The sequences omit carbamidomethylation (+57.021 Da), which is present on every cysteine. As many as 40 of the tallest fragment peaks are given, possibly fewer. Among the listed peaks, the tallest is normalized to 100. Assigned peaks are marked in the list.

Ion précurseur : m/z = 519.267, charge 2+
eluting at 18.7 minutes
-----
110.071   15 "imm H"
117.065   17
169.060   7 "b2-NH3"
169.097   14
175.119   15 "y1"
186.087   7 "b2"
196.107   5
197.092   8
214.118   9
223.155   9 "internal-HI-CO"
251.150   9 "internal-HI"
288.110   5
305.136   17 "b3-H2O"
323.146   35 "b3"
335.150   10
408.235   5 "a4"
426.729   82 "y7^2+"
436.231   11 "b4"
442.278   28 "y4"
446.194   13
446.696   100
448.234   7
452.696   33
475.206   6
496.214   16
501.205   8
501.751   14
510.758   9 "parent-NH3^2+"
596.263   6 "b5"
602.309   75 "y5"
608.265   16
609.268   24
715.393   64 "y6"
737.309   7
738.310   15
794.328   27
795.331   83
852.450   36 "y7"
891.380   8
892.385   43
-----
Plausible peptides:
  GQHICPGIR, 99%
Modified residues: only the fixed ones
Calculated mass: 1036.5236 Da
Share of listed intensity explained: 47%
Bond coverage: 5 of 8
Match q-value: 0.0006
Neutral mass: 1036.519 Da
Order not fixed by the main ion series: G1-Q2, P6-I8

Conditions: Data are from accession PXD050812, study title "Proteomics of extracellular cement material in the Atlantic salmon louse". The origin of the sample is Lepeophtheirus salmonis. The sample: material: cement (egg string material); time: adult female; extract: SDS-PAGE gel band at 100 kDa. Proteins were subjected to digestion with trypsin. How were the spectra acquired? On Orbitrap Eclipse, using HCD.